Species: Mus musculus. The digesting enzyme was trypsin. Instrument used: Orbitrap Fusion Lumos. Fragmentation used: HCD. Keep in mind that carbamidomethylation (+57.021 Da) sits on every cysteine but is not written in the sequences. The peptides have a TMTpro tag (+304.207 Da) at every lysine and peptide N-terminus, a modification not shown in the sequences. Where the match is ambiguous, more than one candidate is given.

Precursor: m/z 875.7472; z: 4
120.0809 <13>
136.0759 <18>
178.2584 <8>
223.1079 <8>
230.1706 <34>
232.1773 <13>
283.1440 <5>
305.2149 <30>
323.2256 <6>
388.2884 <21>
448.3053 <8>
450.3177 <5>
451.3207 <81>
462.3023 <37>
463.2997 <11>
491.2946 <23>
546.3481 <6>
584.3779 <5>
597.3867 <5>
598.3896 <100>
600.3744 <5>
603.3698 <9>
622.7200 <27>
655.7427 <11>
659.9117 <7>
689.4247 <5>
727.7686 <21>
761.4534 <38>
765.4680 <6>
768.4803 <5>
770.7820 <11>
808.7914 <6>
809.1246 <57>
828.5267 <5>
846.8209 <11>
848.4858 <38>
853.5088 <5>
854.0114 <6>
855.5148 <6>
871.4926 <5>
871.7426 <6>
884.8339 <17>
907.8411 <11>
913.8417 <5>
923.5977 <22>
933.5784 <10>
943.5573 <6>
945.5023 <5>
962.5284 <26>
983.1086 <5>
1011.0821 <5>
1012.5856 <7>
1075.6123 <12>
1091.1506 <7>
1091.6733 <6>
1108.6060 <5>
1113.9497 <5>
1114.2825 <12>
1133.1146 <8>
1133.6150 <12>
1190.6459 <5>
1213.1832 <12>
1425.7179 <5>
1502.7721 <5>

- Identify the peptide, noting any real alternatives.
  WKPANLKDVTDEDLNSYFK (secure, 99%)

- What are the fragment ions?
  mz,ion
451.3207,y1
598.3896,y2
761.4534,y3
848.4858,y4
962.5284,y5
1075.6123,y6
1190.6459,y7
491.2946,b1
923.5977,b2
462.3023,b2++
546.3481,b4++
603.3698,b5++
659.9117,b6++
584.3779,b7+++
933.5784,b8++
622.7200,b8+++
983.1086,b9++
655.7427,b9+++
689.4247,b10+++
1091.1506,b11++
727.7686,b11+++
770.7820,b12+++
1213.1832,b13++
809.1246,b13+++
846.8209,b14+++
884.8339,b15+++
913.8417,b16+++
945.5023,y5-NH3
463.2997,a1
871.4926,parent-NH3++++
828.5267,internal PANLK
943.5573,internal PANLKD
120.0809,imm F
136.0759,imm Y
305.2149,intact tag
871.7426,parent-NH3++++ isotope

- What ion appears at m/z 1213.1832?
  The ion observed at m/z 1213.1832 is b13++. It represents the first 13 residues (WKPANLKDVTDED), charge 2+.

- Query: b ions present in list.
  b1, b2, b4, b5, b6, b7, b8, b9, b10, b11, b12, b13, b14, b15 and b16.

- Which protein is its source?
  3-hydroxyisobutyryl-CoA hydrolase, mitochondrial (Hibch, Q8QZS1), residues 358 to 376.